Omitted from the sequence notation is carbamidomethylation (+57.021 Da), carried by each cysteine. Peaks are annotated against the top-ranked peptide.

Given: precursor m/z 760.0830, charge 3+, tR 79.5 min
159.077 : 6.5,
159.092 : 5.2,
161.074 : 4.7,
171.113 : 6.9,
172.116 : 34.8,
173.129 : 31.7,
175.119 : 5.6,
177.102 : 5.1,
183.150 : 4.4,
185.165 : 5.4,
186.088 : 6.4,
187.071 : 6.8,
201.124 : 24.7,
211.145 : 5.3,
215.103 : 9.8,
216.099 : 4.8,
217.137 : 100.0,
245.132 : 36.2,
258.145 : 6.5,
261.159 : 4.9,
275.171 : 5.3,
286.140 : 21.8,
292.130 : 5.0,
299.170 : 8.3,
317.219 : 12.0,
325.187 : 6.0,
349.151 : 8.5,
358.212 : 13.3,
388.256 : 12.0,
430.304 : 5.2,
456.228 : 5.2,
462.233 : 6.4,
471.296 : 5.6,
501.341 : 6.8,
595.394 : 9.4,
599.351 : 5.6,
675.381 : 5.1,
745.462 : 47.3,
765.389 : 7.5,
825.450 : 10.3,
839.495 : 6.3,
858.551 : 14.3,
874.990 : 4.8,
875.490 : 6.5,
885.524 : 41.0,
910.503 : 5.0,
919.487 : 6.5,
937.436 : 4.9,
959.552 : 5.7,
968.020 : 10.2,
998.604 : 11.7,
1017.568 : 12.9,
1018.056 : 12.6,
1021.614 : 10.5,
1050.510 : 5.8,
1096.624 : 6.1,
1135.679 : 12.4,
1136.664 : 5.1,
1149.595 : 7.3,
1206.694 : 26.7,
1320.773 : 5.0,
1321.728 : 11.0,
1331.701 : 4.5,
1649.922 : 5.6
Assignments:
ion	m/z
a2	217.14
y8	885.52
b2	245.13
y11	1206.69
internal VDA	286.14
y19 2+	1017.57
y10	1135.68
y3	317.22
y9	998.60
y12	1321.73
y15 2+	825.45
y18 2+	968.02
internal VD	215.10
internal AV	171.11
internal DA	187.07
y16 2+ iso1	875.49
internal DA-CO	159.08
internal PLN	325.19
y15	1649.92
internal LP	211.15
internal PLNM	456.23
y4	430.30
y6	675.38
y17 2+	910.50
y16 2+	874.99
internal NT	216.10
internal LP-CO	183.15
Best match: MIVDAVNTLDAHLPLNMIGIK
Assignment confidence: secure, 99%
Elemental formula: C101H172N26O29S2
Precursor mass error: +2.1 ppm
Backbone bonds with an ion: 13 of 20
Specificity: one end was not made by the enzyme

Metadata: Proteins were proteolysed with trypsin. Frag. method: HCD.